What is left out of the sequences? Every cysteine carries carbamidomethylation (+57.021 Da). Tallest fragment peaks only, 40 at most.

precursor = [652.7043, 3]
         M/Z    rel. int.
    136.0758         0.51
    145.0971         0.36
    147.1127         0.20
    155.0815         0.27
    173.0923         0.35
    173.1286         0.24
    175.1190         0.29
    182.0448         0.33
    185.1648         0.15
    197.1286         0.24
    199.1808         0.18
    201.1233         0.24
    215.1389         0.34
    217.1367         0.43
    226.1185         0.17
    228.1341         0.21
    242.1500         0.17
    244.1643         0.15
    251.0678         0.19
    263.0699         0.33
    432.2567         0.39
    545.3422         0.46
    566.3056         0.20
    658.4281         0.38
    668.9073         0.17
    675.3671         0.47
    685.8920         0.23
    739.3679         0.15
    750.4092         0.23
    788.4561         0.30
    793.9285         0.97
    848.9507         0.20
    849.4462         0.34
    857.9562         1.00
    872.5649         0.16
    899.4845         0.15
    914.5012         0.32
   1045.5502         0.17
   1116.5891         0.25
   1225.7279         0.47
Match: DM[Oxidation]AGVLKPNAATLLIGSLR
How sure: good
Modified residues: oxidation on M2 | Calculated monoisotopic mass: 1955.0874 Da | Explained intensity: 23% | Bonds covered: 7 of 18 | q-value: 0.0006 | Order not shown by the fragments: D1-M2, A3-K7, P8-A11, T12-L13, G16-L18
Labelled peaks: 175.1190 [y1]; 228.1341 [AGV internal]; 263.0699 [b2]; 432.2567 [y4]; 545.3422 [y5]; 658.4281 [y6]; 668.9073 [y13-NH3^2]; 872.5649 [y8]; 1225.7279 [y12]

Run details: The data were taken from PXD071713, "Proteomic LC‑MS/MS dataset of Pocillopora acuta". Sample source (organism): Pocillopora acuta. Sample details: material: whole larvae (pool of 10); time: planula larva. Peptides were generated by digestion with trypsin. MS2 spectra: HCD, acquired on Q Exactive HF.